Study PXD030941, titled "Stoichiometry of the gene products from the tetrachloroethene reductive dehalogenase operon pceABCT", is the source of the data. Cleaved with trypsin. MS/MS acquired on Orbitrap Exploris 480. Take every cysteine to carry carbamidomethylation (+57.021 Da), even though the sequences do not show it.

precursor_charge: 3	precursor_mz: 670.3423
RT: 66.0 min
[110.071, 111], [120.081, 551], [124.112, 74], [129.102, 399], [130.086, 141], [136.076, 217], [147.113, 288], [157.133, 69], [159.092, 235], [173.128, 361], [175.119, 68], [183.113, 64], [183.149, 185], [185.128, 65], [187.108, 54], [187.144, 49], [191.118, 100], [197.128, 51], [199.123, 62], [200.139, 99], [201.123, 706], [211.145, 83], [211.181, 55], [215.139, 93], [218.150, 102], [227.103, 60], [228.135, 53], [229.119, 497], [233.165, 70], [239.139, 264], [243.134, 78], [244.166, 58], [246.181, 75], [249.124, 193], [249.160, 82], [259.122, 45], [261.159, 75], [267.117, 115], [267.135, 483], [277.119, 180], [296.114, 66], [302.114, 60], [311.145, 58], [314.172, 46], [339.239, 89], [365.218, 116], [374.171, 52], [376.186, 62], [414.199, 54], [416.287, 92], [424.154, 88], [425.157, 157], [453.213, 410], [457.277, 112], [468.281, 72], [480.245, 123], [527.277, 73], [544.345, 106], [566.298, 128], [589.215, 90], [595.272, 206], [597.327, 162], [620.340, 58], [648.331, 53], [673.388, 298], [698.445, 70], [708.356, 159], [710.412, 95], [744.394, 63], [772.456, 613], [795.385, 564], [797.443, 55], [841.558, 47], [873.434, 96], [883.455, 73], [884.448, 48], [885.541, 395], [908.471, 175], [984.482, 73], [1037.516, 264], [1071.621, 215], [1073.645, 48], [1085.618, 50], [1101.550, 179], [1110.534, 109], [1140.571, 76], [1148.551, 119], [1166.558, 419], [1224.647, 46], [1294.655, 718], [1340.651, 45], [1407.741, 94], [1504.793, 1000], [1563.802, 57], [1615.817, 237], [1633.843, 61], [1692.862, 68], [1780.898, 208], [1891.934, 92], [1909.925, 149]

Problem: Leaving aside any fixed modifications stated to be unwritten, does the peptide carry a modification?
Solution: None.

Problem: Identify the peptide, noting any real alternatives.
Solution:
1) VEFEPIKEEISIDDFAK | 99%

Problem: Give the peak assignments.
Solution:
120.081 → imm. F
129.102 → y1-H2O
130.086 → y1-NH3
147.113 → y1
183.113 → y3++
183.149 → int PI-CO
200.139 → y2-H2O
201.123 → a2
211.145 → int PI
215.139 → int EI-CO
218.150 → y2
227.103 → int EP
229.119 → b2
243.134 → int EI
249.124 → int EF-CO
277.119 → int EF
339.239 → int PIK
365.218 → y3
374.171 → int FEP
376.186 → b3
468.281 → int EPIK
480.245 → y4
595.272 → y5
597.327 → int PIKEE
708.356 → y6
710.412 → int PIKEEI
795.385 → y7
908.471 → y8
1037.516 → y9
1101.550 → b9
1148.551 → y10-H2O
1166.558 → y10
1294.655 → y11
1407.741 → y12
1504.793 → y13
1615.817 → y14-H2O
1633.843 → y14
1780.898 → y15
1891.934 → y16-H2O

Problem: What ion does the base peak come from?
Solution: At m/z 1504.793: y13, corresponding to the last 13 residues (PIKEEISIDDFAK), charge 1+.